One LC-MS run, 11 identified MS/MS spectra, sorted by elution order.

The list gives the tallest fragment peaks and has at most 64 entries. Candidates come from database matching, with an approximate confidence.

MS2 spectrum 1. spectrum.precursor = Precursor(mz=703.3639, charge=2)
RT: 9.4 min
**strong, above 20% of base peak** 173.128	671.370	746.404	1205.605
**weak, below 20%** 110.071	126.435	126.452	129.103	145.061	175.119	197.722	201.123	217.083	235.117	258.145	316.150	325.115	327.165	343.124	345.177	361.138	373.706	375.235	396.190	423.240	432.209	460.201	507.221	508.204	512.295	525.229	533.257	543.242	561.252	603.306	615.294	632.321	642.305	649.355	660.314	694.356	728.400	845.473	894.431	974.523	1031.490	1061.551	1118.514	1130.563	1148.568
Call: SLGSSEVPHHSIR (confidence 0.99)
Theoretical neutral mass: 1404.7110 Da; Precursor mass error: +1.6 ppm; Species: Sordaria macrospora
Matched peaks: y(6) = 746.404, a(2) = 173.128, y(11) = 1205.605, y(7) = 845.473, y(9) = 1061.551, y(4) = 512.295, b(2) = 201.123, y(3) = 375.235, y(8) = 974.523, y(1) = 175.119, y(11)++ = 603.306, y(5) = 649.355, b(3) = 258.145, b(6)-H2O = 543.242, b(6) = 561.252, p-H2O++ = 694.356, y(10) = 1148.568, b(7)-H2O = 642.305, internal GSSE = 361.138, immonium H = 110.071, y(6)++ = 373.706, internal SE = 217.083, y(6)-H2O = 728.400, b(10) = 1031.490, b(9) = 894.431, y(5)-NH3 = 632.321, b(4) = 345.177, b(5) = 432.209, b(4)-H2O = 327.165, internal PH = 235.117, b(11) = 1118.514, y(10)-H2O = 1130.563, internal GS = 145.061, internal SEV = 316.150, b(7) = 660.314, a(6) = 533.257, y(7)++ = 423.240

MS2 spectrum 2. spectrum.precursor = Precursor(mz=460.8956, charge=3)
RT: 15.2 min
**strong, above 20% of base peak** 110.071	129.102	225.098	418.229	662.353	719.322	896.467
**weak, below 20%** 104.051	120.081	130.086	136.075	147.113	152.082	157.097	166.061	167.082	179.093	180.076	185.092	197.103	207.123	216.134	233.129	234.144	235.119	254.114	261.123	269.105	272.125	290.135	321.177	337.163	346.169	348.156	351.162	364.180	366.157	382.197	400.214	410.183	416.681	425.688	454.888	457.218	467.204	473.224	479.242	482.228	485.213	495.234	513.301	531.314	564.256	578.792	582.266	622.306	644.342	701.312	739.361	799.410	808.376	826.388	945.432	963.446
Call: HSPYPHMLPSSK (confidence 0.99)
Theoretical neutral mass: 1379.6656 Da; Precursor mass error: -0.5 ppm; Species: Sordaria macrospora
Matched peaks: immonium H = 110.071, b(6) = 719.322, y(4) = 418.229, y(8) = 896.467, b(2) = 225.098, y(6) = 662.353, y(1)-H2O = 129.102, b(4) = 485.213, y(7)++ = 400.214, y(2) = 234.144, y(5) = 531.314, b(5) = 582.266, internal PH = 235.119, y(1) = 147.113, y(1)-NH3 = 130.086, b(5)-H2O = 564.256, immonium Y = 136.075, internal PY-CO = 233.129, b(6)-H2O++ = 351.162, b(7)++ = 425.688, y(7) = 799.410, a(2) = 197.103, internal SP = 185.092, b(7)-H2O++ = 416.681, y(2)-H2O = 216.134, internal PH-CO = 207.123, p-H2O+++ = 454.888, y(11)++ = 622.306, b(8)++ = 482.228, internal PY = 261.123, b(4)-H2O = 467.204, internal PHML = 479.242, internal PSS-H2O = 254.114, y(3) = 321.177, internal PYPHML = 739.361, b(8)-H2O = 945.432, internal SP-CO = 157.097, b(6)-H2O = 701.312, a(4) = 457.218, internal SP-H2O = 167.082, internal PHM = 366.157, immonium M = 104.051, y(5)-H2O = 513.301, b(8) = 963.446, b(8)-H2O++ = 473.224, internal PSS = 272.125, y(10)++ = 578.792, internal HM = 269.105, internal PYPH = 495.234, internal SPY = 348.156, y(6)-H2O = 644.342

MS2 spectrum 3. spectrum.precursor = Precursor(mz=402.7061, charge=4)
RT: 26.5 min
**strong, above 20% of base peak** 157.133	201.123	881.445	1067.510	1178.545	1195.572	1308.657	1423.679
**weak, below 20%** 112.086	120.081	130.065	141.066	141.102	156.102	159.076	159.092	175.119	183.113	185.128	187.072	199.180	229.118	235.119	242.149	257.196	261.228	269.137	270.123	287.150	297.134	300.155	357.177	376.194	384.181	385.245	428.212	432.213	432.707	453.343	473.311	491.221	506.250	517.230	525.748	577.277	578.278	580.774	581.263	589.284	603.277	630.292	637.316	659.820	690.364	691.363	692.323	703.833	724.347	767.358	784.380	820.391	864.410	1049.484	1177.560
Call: LADIQWPHRDNSR (confidence 0.99)
Theoretical neutral mass: 1606.7964 Da; Precursor mass error: -0.7 ppm; Species: Sordaria macrospora
Matched peaks: y(9) = 1195.572, y(8) = 1067.510, internal DI-CO = 201.123, y(9)-NH3 = 1178.545, y(10) = 1308.657, y(11) = 1423.679, a(2) = 157.133, immonium W = 159.092, y(3) = 376.194, y(6) = 784.380, y(9)-H2O++ = 589.284, y(7)-NH3 = 864.410, b(2) = 185.128, b(3) = 300.155, internal IQ = 242.149, internal DI = 229.118, y(9)-H2O = 1177.560, y(1) = 175.119, y(7)-NH3++ = 432.707, y(4) = 491.221, internal AD-CO = 159.076, internal DIQ = 357.177, internal AD = 187.072, y(6)-NH3++ = 384.181, y(6)-NH3 = 767.358, internal PHRD = 506.250, y(5)-NH3 = 630.292, y(11)-NH3++ = 703.833, internal ADIQ = 428.212, y(7)-H2O++ = 432.213, internal PH = 235.119, y(8)-NH3++ = 525.748, immonium R-NH3 = 112.086

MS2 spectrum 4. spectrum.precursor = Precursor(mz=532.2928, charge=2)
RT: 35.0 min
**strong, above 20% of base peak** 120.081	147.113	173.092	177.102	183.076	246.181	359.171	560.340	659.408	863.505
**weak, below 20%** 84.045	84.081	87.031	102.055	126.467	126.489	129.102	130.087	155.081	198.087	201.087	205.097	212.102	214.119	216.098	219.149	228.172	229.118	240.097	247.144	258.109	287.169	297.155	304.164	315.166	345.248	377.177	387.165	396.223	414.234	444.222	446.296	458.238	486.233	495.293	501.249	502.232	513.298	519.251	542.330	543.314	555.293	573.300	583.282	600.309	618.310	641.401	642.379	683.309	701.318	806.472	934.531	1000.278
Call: EAGFVNTVVK (confidence 0.99)
Theoretical neutral mass: 1062.5710 Da; Precursor mass error: +0.1 ppm; Species: Sordaria macrospora
Matched peaks: immonium F = 120.081, y(6) = 659.408, y(5) = 560.340, internal GF-CO = 177.102, a(2) = 173.092, b(2)-H2O = 183.076, y(1) = 147.113, y(8) = 863.505, y(2) = 246.181, b(4)-H2O = 387.165, internal VNT = 315.166, y(4) = 446.296, internal VNTV = 414.234, b(2) = 201.087, internal VNT-H2O = 297.155, internal GF = 205.097, y(1)-NH3 = 130.087, y(5)-NH3 = 543.314, y(3) = 345.248, a(1) = 102.055, y(7) = 806.472, y(1)-H2O = 129.102, internal FV-CO = 219.149, internal NT = 216.098, b(5)-H2O = 486.233, y(6)-NH3 = 642.379, immonium K-NH3 = 84.081, immonium E-H2O = 84.045, b(3) = 258.109, y(5)-H2O = 542.330, b(7)-H2O = 701.318, y(9) = 934.531, internal VN = 214.119, y(6)-H2O = 641.401, internal GFV = 304.164, y(2)-H2O = 228.172, internal NT-H2O = 198.087, internal FV = 247.144, b(3)-H2O = 240.097

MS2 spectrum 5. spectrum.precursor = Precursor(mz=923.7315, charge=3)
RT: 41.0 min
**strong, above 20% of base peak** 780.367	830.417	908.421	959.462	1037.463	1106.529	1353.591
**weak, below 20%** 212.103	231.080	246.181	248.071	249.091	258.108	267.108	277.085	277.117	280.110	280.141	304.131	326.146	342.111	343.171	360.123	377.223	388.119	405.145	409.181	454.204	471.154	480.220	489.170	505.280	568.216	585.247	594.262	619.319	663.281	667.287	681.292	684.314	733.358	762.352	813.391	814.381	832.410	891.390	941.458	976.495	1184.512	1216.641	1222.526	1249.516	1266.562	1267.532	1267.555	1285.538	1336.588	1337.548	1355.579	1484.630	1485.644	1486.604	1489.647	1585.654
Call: AAHEANSVQEM[+15.9949]TMSC[+57.0215]FEPNNQMVK (confidence 0.99)
Theoretical neutral mass: 2768.1663 Da; Precursor mass error: +2.3 ppm; Species: Sordaria macrospora
Matched peaks: y(7) = 830.417, y(11) = 1353.591, y(9) = 1106.529, b(10) = 1037.463, b(9) = 908.421, y(8) = 959.462, b(8) = 780.367, b(8)-H2O = 762.352, b(7) = 681.292, b(11) = 1184.512, y(10) isotope = 1267.555, b(6) = 594.262, b(12)-H2O = 1267.532, y(10) = 1266.562, b(12) = 1285.538, b(4) = 409.181, b(5) = 480.220, y(12) isotope = 1485.644, b(7)-H2O = 663.281, y(7)-NH3 = 813.391, internal PNNQ = 454.204, internal PNNQMV = 684.314, internal PNNQM = 585.247, y(12) = 1484.630, y(8)-H2O = 941.458, internal QE = 258.108, b(3) = 280.141, y(2) = 246.181, y(3) = 377.223, y(5) = 619.319, internal QEM[+15.9949] = 405.145, internal SC[+57.0215] = 248.071, b(14)-NH3 = 1486.604, y(10)-NH3 = 1249.516, internal M[+15.9949]T-H2O = 231.080, internal M[+15.9949]T = 249.091, y(4) = 505.280, internal PNN = 326.146, internal EM[+15.9949] = 277.085, y(6) = 733.358, internal PN = 212.103, b(9)-NH3 = 891.390, internal HE = 267.108, internal FE = 277.117

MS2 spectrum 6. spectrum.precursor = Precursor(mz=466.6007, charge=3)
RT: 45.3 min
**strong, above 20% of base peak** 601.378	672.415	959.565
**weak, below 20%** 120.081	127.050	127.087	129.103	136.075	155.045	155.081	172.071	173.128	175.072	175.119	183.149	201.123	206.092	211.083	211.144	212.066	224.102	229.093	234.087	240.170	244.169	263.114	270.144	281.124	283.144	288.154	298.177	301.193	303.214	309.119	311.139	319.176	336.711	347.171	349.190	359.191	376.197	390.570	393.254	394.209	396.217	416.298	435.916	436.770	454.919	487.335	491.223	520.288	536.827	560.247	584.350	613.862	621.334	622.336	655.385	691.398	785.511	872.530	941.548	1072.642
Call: GNGPISSLANALKR (confidence 0.99)
Theoretical neutral mass: 1396.7787 Da; Precursor mass error: +1.1 ppm; Species: Sordaria macrospora
Matched peaks: y(9) = 959.565, y(6) = 672.415, y(5) = 601.378, internal PI-CO = 183.149, y(8)++ = 436.770, y(10)++ = 536.827, y(11)+++ = 390.570, y(4) = 487.335, internal GP = 155.081, y(1) = 175.119, y(8) = 872.530, y(7)++ = 393.254, b(2) = 172.071, y(5)-NH3 = 584.350, y(3) = 416.298, internal IS-CO = 173.128, internal ISS-H2O = 270.144, b(2)-NH3 = 155.045, y(6)++ = 336.711, y(6)-NH3 = 655.385, y(9)-H2O = 941.548, internal GP-CO = 127.087, b(4)-NH3 = 309.119, y(12)++ = 613.862, internal IS = 201.123, y(2) = 303.214, internal PI = 211.144, y(5)++ = 301.193, internal ISS = 288.154, b(3)-H2O = 211.083, b(3)-NH3 = 212.066, internal SS = 175.072, y(10) = 1072.642, internal SSLA = 359.191, y(4)++ = 244.169, internal PIS = 298.177, b(3) = 229.093

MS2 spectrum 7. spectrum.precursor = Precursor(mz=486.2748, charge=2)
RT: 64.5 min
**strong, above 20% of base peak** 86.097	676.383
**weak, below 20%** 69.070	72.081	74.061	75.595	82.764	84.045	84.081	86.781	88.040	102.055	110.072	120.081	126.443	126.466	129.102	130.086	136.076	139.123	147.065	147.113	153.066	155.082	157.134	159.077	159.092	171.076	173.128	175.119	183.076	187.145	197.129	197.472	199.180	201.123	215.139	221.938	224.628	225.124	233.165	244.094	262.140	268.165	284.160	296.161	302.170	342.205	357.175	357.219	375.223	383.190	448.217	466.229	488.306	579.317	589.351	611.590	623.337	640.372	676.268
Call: [-17.0265]-QAISTILDK (confidence 0.99)
Theoretical neutral mass: 970.5335 Da; Precursor mass error: +1.6 ppm; Species: Sordaria macrospora
Matched peaks: immonium L/I = 86.097, y(6) = 676.383, y(2) = 262.140, y(3) = 375.223, y(5) = 589.351, y(4) = 488.306, a(3) = 268.165, y(1) = 147.113, b(3) = 296.161, y(1)-H2O = 129.102, internal IST-H2O = 284.160, internal IS-CO = 173.128, internal IS = 201.123, y(1)-NH3 = 130.086, immonium K-NH3 = 84.081, b(2) = 183.076, b(4) = 383.190, internal TI = 215.139, a(2) = 155.082, b(5)-H2O = 466.229, b(6)-H2O = 579.317, a(1) = 84.045, immonium D = 88.040, internal IST = 302.170, y(3)-H2O = 357.219, internal ILD = 342.205, immonium T = 74.061, internal TI-CO = 187.145, internal TI-H2O = 197.129

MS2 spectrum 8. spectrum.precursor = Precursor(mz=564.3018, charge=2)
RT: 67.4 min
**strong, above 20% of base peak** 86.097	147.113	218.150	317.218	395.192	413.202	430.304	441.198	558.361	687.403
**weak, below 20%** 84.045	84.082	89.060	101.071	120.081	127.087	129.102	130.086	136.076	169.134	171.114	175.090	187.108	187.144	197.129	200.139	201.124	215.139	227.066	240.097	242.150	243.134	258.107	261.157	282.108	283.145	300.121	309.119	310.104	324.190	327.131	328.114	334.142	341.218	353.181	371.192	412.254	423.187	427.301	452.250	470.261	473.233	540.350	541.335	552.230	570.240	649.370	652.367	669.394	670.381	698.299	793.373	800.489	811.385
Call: [-17.0265]-QDTLEQLVAK (confidence 0.99)
Theoretical neutral mass: 1126.5870 Da; Precursor mass error: +1.8 ppm; Species: Sordaria macrospora
Matched peaks: immonium L/I = 86.097, y(6) = 687.403, y(2) = 218.150, y(5) = 558.361, y(1) = 147.113, y(3) = 317.218, b(4) = 441.198, a(4) = 413.202, y(4) = 430.304, y(6)-H2O = 669.394, b(3) = 328.114, internal LEQ = 371.192, internal TL-CO = 187.144, b(5) = 570.240, y(5)-NH3 = 541.335, y(1)-H2O = 129.102, internal LEQ-H2O = 353.181, y(7) = 800.489, y(1)-NH3 = 130.086, b(4)-H2O = 423.187, internal LE = 243.134, immonium K-NH3 = 84.082, internal EQ = 258.107, internal TL = 215.139, b(7) = 811.385, y(2)-H2O = 200.139, internal QLV = 341.218, b(3)-H2O = 310.104, a(3) = 300.121, internal EQLV = 470.261, internal QL = 242.150, b(6) = 698.299, b(5)-H2O = 552.230, internal EQ-H2O = 240.097, y(6)-NH3 = 670.381, y(2)-NH3 = 201.124, internal VA = 171.114, b(2) = 227.066, internal QLVA = 412.254, internal TL-H2O = 197.129, immonium Q = 101.071, a(1) = 84.045, b(7)-H2O = 793.373

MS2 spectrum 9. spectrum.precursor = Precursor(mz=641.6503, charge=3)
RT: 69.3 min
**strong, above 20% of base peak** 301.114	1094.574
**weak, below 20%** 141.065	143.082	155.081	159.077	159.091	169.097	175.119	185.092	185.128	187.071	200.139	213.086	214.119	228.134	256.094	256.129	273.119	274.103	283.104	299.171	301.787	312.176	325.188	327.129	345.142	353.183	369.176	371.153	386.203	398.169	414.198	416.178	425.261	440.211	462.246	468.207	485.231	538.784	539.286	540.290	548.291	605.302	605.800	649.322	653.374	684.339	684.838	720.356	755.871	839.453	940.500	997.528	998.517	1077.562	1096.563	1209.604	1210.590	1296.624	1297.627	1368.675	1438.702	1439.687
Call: DANLAAASDPGTWLDLHR (confidence 0.99)
Theoretical neutral mass: 1921.9282 Da; Precursor mass error: +0.4 ppm; Species: Sordaria macrospora
Matched peaks: y(9) = 1094.574, b(3) = 301.114, y(6) = 839.453, b(2) = 187.071, y(3) = 425.261, a(2) = 159.077, y(4) = 540.290, y(5) = 653.374, internal AA = 143.082, b(4) = 414.198, y(8) = 997.528, y(1) = 175.119, y(7) = 940.500, internal NL-CO = 200.139, internal ASD-H2O = 256.094, y(2) = 312.176, internal NL = 228.134, internal AAA = 214.119, a(4) = 386.203, internal ASDP = 371.153, internal PGT = 256.129, b(3)-H2O = 283.104, y(11) isotope = 1297.627, internal ANL = 299.171, internal AASD = 345.142, y(13) = 1438.702, internal DP = 213.086, y(9)-H2O++ = 538.784, y(11) = 1296.624, internal ASD = 274.103, internal DP-CO = 185.092, y(10) = 1209.604, a(3) = 273.119, internal PG = 155.081, immonium W = 159.091, b(5)-NH3 = 468.207, b(5) = 485.231, y(10)++ = 605.302, y(7)-NH3++ = 462.246, y(12)++ = 684.339, internal LA = 185.128

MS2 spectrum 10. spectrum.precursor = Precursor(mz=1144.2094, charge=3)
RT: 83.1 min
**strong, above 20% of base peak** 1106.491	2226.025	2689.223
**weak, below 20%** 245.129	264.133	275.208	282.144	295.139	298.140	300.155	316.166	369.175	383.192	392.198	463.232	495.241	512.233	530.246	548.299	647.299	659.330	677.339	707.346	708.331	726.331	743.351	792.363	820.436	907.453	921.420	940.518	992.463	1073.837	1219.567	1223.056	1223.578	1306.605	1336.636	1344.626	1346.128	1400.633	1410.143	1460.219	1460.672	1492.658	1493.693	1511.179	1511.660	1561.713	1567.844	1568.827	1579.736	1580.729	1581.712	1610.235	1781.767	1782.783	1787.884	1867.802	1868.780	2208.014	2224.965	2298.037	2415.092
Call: VNPTTTEPFFAPFLSSDSSVSLGQEDESADKK (confidence 0.90)
Theoretical neutral mass: 3429.6100 Da; Precursor mass error: -1.1 ppm; Species: Sordaria macrospora
Matched peaks: y(21) = 2226.025, y(10) = 1106.491, y(12) = 1306.605, y(2) = 275.208, internal PTT-H2O = 282.144, y(8) = 921.420, internal PFFA = 463.232, y(6) = 677.339, y(5) = 548.299, y(25)++ = 1344.626, y(15) isotope = 1580.729, y(11) = 1219.567, y(17) isotope = 1782.783, y(15) = 1579.736, internal PFFAPF = 707.346, internal PTT = 300.155, b(7) = 743.351, internal PFLSSD = 647.299, y(17) = 1781.767, b(7)-NH3 = 726.331, y(15)-H2O = 1561.713, y(26)-NH3++ = 1400.633, y(21)-H2O = 2208.014, y(6)-H2O = 659.330, y(7) = 792.363, internal FAP = 316.166

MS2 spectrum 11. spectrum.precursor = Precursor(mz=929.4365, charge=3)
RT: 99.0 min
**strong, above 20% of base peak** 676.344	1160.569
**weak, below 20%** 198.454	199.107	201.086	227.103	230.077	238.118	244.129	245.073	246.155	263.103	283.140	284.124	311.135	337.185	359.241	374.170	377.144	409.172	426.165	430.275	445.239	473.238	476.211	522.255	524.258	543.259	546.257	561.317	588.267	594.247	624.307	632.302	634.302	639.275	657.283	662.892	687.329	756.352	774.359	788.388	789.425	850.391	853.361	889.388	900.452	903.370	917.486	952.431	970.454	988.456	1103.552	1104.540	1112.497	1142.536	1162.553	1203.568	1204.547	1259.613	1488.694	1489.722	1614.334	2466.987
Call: EATPEFVDVYFDNVGGEQLDMALAR (confidence 0.99)
Theoretical neutral mass: 2785.2905 Da; Precursor mass error: -1.0 ppm; Species: Sordaria macrospora
Matched peaks: y(11) = 1160.569, y(6) = 676.344, y(7) = 789.425, y(8) = 917.486, y(5) = 561.317, y(10) = 1103.552, internal PEFVD = 588.267, internal PE = 227.103, b(9) = 988.456, b(7)-H2O = 756.352, internal PEFVDV = 687.329, internal PEF = 374.170, y(4) = 430.275, y(2) = 246.155, y(3) = 359.241, y(14) = 1488.694, b(6)-H2O = 657.283, b(7) = 774.359, internal FDN = 377.144, b(9)-H2O = 970.454, b(3)-H2O = 284.124, b(2) = 201.086, y(8)-NH3 = 900.452, internal YFD = 426.165, internal TP = 199.107, internal PEFV = 473.238, internal YF = 311.135, internal DN = 230.077, b(8) = 889.388, internal FD = 263.103, internal FDNV = 476.211

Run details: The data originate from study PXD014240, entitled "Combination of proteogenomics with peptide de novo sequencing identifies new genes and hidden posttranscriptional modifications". The analysed material came from Sordaria macrospora. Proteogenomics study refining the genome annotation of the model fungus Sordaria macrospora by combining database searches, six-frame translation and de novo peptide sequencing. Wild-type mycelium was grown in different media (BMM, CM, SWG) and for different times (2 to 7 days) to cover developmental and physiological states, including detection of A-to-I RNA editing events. Sample conditions: strain: R19027 (wild type); genotype: wild type; genome: PRJNA391581; material: mycelium; time: 7 days; medium: BMM liquid medium; method: trypsin digestion, pH 8. The peptides come from proteins digested with trypsin.